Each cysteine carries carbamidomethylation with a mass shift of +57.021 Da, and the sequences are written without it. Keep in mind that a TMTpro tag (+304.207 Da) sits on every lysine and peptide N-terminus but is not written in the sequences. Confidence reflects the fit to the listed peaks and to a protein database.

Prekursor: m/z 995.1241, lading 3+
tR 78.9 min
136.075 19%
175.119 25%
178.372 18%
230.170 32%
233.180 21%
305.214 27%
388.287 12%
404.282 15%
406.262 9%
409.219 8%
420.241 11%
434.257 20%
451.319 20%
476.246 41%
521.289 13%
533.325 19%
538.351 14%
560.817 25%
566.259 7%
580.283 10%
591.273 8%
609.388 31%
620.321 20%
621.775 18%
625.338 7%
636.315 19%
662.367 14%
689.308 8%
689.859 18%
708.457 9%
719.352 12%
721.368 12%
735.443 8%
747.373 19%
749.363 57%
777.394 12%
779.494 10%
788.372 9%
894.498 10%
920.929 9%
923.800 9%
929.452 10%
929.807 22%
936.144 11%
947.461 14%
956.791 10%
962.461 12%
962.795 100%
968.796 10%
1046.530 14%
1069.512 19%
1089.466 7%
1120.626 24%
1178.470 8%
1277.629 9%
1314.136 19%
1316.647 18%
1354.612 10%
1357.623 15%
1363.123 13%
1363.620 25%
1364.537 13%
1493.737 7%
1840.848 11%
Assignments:
451.32: y1
538.35: y2
609.39: y3
708.46: y4
779.49: y5
735.44: y8²⁺
406.26: b1
521.29: b2
636.32: b3
719.35: b4-H3PO4
1089.47: b14-H3PO4²⁺
962.46: precursor-H3PO4³⁺
305.21: intact tag
Proposed sequence: TDDT[Phospho]S[Phospho]GEDNDEKEAVASK [very high, 99%]
PTMs: phosphorylation on T4 and phosphorylation on S5
Monoisotopic mass: 2982.3566 Da
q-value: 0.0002
Protein: Nuclear receptor corepressor 2 (Ncor2, Q9WU42)
Taxon: Mus musculus
Order taken from the database: T4-D10, E11-E13

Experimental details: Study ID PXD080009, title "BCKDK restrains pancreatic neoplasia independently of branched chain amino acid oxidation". The sample was prepared from Mus musculus. Pancreas ground under liquid nitrogen, lysed with SDC, S-trap tryptic digestion, TMTpro 16-plex labelling, Fe-NTA phosphopeptide enrichment, nanoLC Orbitrap Fusion Lumos with FAIMS, DDA hrMS2. The sample: material: pancreas tissue; extract: phosphopeptide enrichment (Fe-NTA). Digestion: trypsin. Acquisition details: instrument Orbitrap Fusion Lumos, fragmentation HCD.